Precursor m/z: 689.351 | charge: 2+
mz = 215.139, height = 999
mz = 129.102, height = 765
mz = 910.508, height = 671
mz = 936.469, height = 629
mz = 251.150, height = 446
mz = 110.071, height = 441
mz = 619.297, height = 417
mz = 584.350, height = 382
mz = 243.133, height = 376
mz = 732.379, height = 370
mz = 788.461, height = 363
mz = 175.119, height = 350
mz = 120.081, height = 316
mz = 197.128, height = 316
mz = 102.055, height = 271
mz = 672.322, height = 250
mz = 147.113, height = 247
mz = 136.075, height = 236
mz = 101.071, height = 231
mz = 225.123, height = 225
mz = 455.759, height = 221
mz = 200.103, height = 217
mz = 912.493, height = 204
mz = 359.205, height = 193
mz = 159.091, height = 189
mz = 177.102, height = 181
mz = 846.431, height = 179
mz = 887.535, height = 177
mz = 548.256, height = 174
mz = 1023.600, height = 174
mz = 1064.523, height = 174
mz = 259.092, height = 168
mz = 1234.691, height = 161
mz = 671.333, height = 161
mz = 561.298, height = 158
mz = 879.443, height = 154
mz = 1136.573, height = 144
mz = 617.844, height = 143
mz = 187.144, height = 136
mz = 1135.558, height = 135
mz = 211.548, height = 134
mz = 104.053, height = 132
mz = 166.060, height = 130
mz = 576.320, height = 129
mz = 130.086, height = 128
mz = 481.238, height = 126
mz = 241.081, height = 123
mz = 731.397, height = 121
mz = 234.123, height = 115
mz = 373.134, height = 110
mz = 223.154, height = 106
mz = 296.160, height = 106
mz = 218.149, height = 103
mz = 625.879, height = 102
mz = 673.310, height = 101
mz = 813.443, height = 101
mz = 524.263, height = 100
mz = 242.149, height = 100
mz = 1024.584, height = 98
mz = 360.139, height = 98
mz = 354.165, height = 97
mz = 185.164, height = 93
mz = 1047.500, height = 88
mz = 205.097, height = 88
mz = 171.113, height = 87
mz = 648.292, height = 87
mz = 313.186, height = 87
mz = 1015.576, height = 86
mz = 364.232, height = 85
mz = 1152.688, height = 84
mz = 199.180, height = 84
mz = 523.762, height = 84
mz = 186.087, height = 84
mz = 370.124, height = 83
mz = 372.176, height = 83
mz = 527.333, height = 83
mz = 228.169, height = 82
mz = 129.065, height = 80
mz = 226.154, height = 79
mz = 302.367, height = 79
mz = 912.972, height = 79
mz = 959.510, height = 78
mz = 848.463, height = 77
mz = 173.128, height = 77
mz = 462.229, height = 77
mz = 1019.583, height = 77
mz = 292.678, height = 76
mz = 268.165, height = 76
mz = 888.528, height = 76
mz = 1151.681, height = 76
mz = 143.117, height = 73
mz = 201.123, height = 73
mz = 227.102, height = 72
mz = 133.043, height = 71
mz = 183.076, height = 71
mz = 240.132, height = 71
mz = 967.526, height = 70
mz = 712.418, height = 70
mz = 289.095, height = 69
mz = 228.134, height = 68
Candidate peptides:
1. ELAQGFLANQMR 99%
Explained intensity: 33%
Cleavages seen: 8 of 11
Observed mass: 1376.687 Da
Order taken from the database: E1-L2, N9-M11
Assigned peaks:
mz,ion
175.119,y1 +R
548.256,y4 +NQM
619.297,y5 +A
732.379,y6 +L
879.443,y7 +F
936.469,y8 +G
1064.523,y9 +Q
1135.558,y10 +A
243.133,b2 +EL
1047.500,y9-NH3
524.263,y9-NH3^2+
225.123,b2-H2O
296.160,b3-H2O
481.238,b5-H2O
102.055,a1
215.139,a2
313.186,internal LAQ
101.071,imm(Q)
104.053,imm(M)
120.081,imm(F)
1136.573,y10 M+1

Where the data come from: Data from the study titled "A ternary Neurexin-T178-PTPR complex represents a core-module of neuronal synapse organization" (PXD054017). Species in the dataset: Mus musculus and Rattus norvegicus. Recorded for this sample: material: brain membrane fraction; treatment: none (input membranes); method: Q Exactive HF-X, HCD top25. The digest was prepared with trypsin. The fragmentation method was HCD.